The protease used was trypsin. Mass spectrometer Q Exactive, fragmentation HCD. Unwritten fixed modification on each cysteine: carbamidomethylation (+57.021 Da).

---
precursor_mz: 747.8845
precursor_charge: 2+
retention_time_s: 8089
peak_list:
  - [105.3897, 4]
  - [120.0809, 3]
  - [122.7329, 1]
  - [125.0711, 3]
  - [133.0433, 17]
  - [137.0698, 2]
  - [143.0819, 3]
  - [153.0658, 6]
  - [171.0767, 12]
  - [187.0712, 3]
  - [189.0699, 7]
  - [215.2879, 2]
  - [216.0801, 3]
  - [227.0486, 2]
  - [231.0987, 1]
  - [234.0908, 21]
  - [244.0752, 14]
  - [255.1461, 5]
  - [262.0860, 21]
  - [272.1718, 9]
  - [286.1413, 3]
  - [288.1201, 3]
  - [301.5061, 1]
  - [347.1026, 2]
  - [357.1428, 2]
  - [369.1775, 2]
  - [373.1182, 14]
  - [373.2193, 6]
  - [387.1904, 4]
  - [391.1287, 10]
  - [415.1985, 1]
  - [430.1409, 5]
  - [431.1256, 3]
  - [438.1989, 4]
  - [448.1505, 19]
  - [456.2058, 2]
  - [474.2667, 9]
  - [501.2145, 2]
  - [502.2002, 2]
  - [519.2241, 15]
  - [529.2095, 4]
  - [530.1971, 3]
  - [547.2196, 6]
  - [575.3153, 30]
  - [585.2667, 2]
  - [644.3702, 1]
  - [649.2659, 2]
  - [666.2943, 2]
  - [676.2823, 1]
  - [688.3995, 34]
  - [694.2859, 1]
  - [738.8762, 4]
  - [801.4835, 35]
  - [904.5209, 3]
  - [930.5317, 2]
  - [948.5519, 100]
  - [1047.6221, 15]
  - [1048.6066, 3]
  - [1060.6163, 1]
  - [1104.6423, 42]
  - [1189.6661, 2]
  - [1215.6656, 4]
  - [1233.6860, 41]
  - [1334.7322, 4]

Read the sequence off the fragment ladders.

The precursor, m/z 747.8845 with charge state 2+, has neutral mass 1493.754 Da.

The y ladder begins at 19.018 (water plus a proton) and is read from the C-terminus:
y2 272.1718: +253.1540 = a gap that may be P + R (this step gives no order)
y3 373.2193: +101.0475 = T
y4 474.2667: +101.0474 = T
y5 575.3153: +101.0486 = T
y6 688.3995: +113.0842 = L/I
y7 801.4835: +113.0840 = L/I
y8 948.5519: +147.0684 = F
y9 1047.6221: +99.0702 = V
y10 1104.6423: +57.0202 = G
y11 1233.6860: +129.0437 = E
y12 1334.7322: +101.0462 = T
Step from the last y ion to MH+: 160.03 = C(+57.02)

We read the b series from the N-terminus, starting from a proton (1.007):
b2 262.0860: +261.0787 = a gap that may be C(+57.02) + T, or M(+15.99) + N (this step gives no order)
b3 391.1287: +129.0427 = E
b4 448.1505: +57.0218 = G
b5 547.2196: +99.0691 = V
b6 694.2859: +147.0663 = F

Result: CTEGVFLLTTT{253.1540}, incomplete where a mass is shown. Any L could be I.

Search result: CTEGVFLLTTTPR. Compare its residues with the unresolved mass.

253.1540 = PR (calculated 253.154)
The whole peptide comes to 1493.755 Da, against 1493.754 measured.

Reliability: 99%
Peak labels:
m/z 120.0809: imm(F)
m/z 133.0433: a1
m/z 187.0712: internal EG
m/z 231.0987: internal TE
m/z 234.0908: a2
m/z 244.0752: b2-18
m/z 255.1461: y2-17
m/z 262.0860: b2
m/z 272.1718: y2
m/z 286.1413: internal EGV
m/z 288.1201: internal TEG
m/z 373.1182: b3-18
m/z 373.2193: y3
m/z 387.1904: internal TEGV
m/z 391.1287: b3
m/z 430.1409: b4-18
m/z 448.1505: b4
m/z 474.2667: y4
m/z 519.2241: a5
m/z 529.2095: b5-18
m/z 547.2196: b5
m/z 575.3153: y5
m/z 666.2943: a6
m/z 676.2823: b6-18
m/z 688.3995: y6
m/z 694.2859: b6
m/z 738.8762: precursor-18^2+
m/z 801.4835: y7
m/z 948.5519: y8
m/z 1047.6221: y9
m/z 1104.6423: y10
m/z 1215.6656: y11-18
m/z 1233.6860: y11
m/z 1334.7322: y12